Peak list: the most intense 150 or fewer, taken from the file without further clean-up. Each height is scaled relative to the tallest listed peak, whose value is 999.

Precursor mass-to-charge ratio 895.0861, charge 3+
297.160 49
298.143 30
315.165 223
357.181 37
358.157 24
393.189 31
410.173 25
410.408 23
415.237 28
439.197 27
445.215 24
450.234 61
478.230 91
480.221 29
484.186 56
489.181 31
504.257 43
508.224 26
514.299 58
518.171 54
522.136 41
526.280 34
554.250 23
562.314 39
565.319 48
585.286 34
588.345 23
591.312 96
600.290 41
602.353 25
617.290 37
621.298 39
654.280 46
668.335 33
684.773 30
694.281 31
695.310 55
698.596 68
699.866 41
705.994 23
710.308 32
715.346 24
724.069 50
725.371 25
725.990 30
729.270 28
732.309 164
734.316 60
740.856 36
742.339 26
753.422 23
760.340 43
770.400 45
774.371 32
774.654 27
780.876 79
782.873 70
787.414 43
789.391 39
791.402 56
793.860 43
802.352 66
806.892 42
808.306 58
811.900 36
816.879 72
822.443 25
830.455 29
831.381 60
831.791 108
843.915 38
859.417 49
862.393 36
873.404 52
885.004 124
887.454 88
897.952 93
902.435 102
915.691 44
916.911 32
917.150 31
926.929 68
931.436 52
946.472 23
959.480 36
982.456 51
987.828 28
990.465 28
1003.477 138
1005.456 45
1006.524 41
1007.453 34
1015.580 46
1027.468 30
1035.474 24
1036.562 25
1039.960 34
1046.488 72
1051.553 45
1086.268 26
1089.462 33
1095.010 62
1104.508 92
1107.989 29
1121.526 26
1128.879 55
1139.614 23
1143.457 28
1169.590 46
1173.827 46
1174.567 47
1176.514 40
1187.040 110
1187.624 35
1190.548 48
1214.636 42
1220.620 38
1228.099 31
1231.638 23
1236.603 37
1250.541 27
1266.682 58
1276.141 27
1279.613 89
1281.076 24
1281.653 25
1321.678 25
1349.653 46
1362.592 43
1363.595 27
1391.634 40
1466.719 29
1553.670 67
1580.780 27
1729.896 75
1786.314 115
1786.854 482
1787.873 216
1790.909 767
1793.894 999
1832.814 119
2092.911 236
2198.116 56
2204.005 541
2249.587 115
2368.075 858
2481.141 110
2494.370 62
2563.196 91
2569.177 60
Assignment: NSLYLQMNSLK(+43.01)TEDTAVYYC(+57.02)AR, toss-up
Ions assigned: b3-H2O 297.160 | b3-NH3 298.143 | b3 315.165 | a4 450.234 | b4 478.230 | b5 591.312 | b11^2+ 668.335 | y5 732.309 | y12^2+ 760.340 | b13-H2O^2+ 774.371 | y13^2+ 816.879 | y6 831.381 | y7 902.435 | b16^2+ 926.929 | y8 1003.477 | y18-NH3^2+ 1095.010 | y19-NH3^2+ 1176.514 | y17 2092.911 | y21 2569.177

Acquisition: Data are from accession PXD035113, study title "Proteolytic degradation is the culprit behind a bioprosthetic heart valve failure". The sample is from Homo sapiens. The enzyme used for digestion was trypsin. These spectra were measured on maXis.